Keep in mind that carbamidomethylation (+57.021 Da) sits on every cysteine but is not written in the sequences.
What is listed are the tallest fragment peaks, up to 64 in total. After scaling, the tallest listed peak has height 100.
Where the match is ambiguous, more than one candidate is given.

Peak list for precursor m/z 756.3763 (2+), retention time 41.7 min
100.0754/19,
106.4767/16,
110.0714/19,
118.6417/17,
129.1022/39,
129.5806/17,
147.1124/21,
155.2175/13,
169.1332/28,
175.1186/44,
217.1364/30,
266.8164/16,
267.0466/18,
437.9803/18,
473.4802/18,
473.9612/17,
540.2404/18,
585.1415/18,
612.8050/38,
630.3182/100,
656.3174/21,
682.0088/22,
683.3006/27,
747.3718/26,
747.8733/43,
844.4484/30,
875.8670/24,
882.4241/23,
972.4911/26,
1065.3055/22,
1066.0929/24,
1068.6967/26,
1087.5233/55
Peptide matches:
1. LSSHDQTIPGVSDR [99%]
Modified residues: none | Elemental formula: C62H102N20O24 | Error: +0.3 ppm | Explained intensity: 47% | Cleavages seen: 7 of 13
Labelled peaks:
y1 175.1186
y6 630.3182
y8 844.4484
y10 1087.5233
y11++ 612.8050
y12++ 656.3174
b5 540.2404
b8 882.4241
precursor-H2O++ 747.3718
immonium H 110.0714
precursor-H2O++ isotope 747.8733

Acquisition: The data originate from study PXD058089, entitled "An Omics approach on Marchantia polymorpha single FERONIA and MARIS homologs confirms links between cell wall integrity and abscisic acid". The sample was sourced from Marchantia polymorpha. Sample details: run type: fraction series; material: thallus with rhizoids; pooled conditions: Tak-1, Tak-2, Mpfer-1, Mpmri-1; extract: strong cation exchange fractionation; fraction: SCX fraction 7. Enzyme used for proteolysis: trypsin. How were the spectra acquired? On Q Exactive Plus, using HCD.